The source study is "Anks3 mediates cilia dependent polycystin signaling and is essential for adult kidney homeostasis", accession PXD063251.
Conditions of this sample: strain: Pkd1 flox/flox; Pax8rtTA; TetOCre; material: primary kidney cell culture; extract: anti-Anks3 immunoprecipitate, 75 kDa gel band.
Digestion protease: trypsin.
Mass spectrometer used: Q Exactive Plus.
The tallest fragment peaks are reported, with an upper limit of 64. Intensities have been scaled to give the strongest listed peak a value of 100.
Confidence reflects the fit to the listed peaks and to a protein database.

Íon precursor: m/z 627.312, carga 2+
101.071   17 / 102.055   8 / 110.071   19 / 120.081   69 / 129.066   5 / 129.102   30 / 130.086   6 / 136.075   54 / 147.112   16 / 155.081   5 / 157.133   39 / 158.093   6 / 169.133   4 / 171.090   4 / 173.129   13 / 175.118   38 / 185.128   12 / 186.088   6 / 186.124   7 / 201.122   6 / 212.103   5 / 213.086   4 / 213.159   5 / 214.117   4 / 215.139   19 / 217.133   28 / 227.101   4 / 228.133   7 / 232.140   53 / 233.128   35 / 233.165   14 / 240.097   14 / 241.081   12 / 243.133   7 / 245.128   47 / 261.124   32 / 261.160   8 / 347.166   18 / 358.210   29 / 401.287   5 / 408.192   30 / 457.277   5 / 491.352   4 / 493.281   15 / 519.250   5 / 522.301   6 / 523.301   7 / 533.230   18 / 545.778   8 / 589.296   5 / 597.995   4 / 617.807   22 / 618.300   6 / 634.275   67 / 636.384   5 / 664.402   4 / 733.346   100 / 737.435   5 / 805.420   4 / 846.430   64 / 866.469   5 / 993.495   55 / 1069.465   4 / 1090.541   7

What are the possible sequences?
YPFIVTADDGR
Confidence in the match: high, 99%

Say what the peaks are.
120.08 = imm. F, 136.08 = imm. Y, 158.09 = y1-NH3+, 173.13 = VT-CO internal, 175.12 = y1+, 201.12 = VT internal, 213.16 = IV internal, 217.13 = PF-CO internal, 232.14 = y2+, 233.13 = a2+, 233.17 = FI-CO internal, 245.13 = PF internal, 261.12 = b2+, 261.16 = FI internal, 347.17 = y3+, 358.21 = PFI internal, 408.19 = b3+, 457.28 = PFIV internal, 533.23 = y5+, 545.78 = y10++, 618.30 = parent-H2O++, 634.28 = y6+, 733.35 = y7+, 846.43 = y8+, 993.50 = y9+, 1090.54 = y10+

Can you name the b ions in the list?
b2 and b3.

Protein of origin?
5'-nucleotidase (Nt5e, Q61503), residues 265 to 275; the same sequence is also encoded elsewhere (other genes: 1).

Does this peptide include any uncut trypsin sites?
No site was missed.